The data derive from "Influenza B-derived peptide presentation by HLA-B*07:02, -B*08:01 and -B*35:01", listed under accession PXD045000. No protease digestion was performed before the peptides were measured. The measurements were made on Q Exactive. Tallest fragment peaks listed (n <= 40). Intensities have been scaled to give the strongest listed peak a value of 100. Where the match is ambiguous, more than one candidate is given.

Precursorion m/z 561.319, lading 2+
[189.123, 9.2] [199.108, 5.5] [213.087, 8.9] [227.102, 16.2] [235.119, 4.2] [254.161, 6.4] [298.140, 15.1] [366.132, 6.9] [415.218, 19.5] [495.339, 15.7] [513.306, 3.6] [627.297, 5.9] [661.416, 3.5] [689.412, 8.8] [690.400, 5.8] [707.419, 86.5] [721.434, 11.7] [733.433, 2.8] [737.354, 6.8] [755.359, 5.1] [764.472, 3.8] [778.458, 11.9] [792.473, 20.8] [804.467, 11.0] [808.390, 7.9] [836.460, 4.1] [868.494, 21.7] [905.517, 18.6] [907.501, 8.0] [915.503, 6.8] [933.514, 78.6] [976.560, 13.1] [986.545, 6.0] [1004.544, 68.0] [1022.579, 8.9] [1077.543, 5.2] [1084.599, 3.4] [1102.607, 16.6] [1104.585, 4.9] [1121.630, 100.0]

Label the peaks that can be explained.
189.123 [y2 +AV], 415.218 [y4 +PE], 627.297 [y6 +PD], 254.161 [b2 +RP], 495.339 [b4 +KI], 707.419 [b6 +PD], 804.467 [b7 +P], 933.514 [b8 +E], 1004.544 [b9 +A], 689.412 [b6-H2O], 915.503 [b8-H2O], 986.545 [b9-H2O], 905.517 [a8], 976.560 [a9], 1121.630 [prec], 199.108 [internal PE-CO], 213.087 [internal PD], 227.102 [internal PE], 298.140 [internal PEA]

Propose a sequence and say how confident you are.
RPKIPDPEAV
Certainty: firm

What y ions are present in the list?
y2, y4 and y6.